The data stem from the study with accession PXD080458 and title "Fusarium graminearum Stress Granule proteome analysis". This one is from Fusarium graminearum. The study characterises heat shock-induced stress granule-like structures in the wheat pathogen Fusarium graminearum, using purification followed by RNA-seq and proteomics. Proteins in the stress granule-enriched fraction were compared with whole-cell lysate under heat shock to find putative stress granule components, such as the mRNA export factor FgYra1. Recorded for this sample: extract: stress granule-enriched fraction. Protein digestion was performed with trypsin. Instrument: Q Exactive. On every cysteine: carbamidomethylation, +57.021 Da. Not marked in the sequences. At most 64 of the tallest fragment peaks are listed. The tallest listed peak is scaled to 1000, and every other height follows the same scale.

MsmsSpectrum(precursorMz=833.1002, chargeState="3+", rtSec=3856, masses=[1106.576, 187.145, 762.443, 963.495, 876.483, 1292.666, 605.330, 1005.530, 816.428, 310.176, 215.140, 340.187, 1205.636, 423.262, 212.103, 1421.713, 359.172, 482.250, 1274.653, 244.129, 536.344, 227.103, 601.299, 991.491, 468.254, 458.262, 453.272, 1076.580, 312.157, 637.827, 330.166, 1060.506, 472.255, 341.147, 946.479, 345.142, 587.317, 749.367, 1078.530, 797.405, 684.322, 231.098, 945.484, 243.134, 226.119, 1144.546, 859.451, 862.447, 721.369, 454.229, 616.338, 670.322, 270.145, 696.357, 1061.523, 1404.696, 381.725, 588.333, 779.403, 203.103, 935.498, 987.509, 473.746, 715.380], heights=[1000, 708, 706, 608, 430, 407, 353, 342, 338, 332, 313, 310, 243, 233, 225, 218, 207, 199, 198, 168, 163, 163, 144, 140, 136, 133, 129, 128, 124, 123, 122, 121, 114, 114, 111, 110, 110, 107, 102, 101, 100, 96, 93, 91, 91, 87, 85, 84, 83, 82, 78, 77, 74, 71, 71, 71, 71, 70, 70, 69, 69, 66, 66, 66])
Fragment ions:
- y9, 1106.576
- a2, 187.145
- y6, 762.443
- b8, 963.495
- y7, 876.483
- b11, 1292.666
- b5, 605.330
- y8, 1005.530
- b7, 816.428
- y2, 310.176
- b2, 215.140
- internal PEL, 340.187
- b10, 1205.636
- y3, 423.262
- internal PN, 212.103
- y12, 1421.713
- internal FPN, 359.172
- b8++, 482.250
- b11-H2O, 1274.653
- internal DK, 244.129
- y4, 536.344
- internal PE, 227.103
- internal PNFLE, 601.299
- b4, 458.262
- internal PELL, 453.272
- b9, 1076.580
- b3-H2O, 312.157
- b11-H2O++, 637.827
- b3, 330.166
- internal PNFL, 472.255
- internal ENP, 341.147
- b8-NH3, 946.479
- internal TEN, 345.142
- b5-H2O, 587.317
- internal TE, 231.098
- b8-H2O, 945.484
- internal LE, 243.134
- y7-NH3, 859.451
- internal NPEL, 454.229
- internal PELLY, 616.338
- y12-NH3, 1404.696
- y6++, 381.725
- internal TE-CO, 203.103
- a8, 935.498
- y8-H2O, 987.509
Match: TLDKFPNFLESVTENPELLYK
Probability correct: 0.99
Modifications: none
Precursor error: -0.0 ppm
Intensity explained: 86%
Backbone bonds with an ion: 16 of 20
Precursor neutral mass: 2496.279 Da
Stretches of unproven order: T1-L2, P6-N7, P16-E17, Y20-K21